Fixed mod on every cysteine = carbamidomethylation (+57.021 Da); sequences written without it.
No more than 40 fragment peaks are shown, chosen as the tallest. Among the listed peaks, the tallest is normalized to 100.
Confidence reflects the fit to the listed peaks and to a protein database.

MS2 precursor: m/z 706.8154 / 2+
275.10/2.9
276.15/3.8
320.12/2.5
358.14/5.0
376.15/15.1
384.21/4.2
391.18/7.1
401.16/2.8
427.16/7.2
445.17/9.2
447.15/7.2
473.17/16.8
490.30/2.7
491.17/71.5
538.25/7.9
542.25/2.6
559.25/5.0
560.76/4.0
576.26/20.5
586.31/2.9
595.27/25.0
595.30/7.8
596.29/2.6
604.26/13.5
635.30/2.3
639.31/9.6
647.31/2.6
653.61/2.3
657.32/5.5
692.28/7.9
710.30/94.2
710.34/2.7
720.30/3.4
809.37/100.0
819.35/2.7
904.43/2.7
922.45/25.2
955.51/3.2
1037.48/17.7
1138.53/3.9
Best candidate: [Gln->pyro-Glu]-QYTDLVDGFDEK [0.99]
Mods: cyclisation to pyroglutamate on the N-terminus | Share of listed intensity explained: 83% | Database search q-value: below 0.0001 | From protein: Uncharacterized protein LOC113062365 (LOC113062365, A0A6P6LTY4) | Position in protein: 482-493
Marked peaks:
- b2, 275.10
- y2, 276.15
- b3-H2O, 358.14
- b3, 376.15
- y3, 391.18
- b4-H2O, 473.17
- b4, 491.17
- y4, 538.25
- y10-H2O++, 560.76
- a5, 576.26
- y5, 595.27
- b5, 604.26
- y6-H2O, 692.28
- y6, 710.30
- y7, 809.37
- y8-H2O, 904.43
- y8, 922.45
- y9, 1037.48
- y10, 1138.53

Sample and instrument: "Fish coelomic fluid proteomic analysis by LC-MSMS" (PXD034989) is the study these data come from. Peptides were produced with trypsin as the protease. Mass spectrometer used: timsTOF Pro.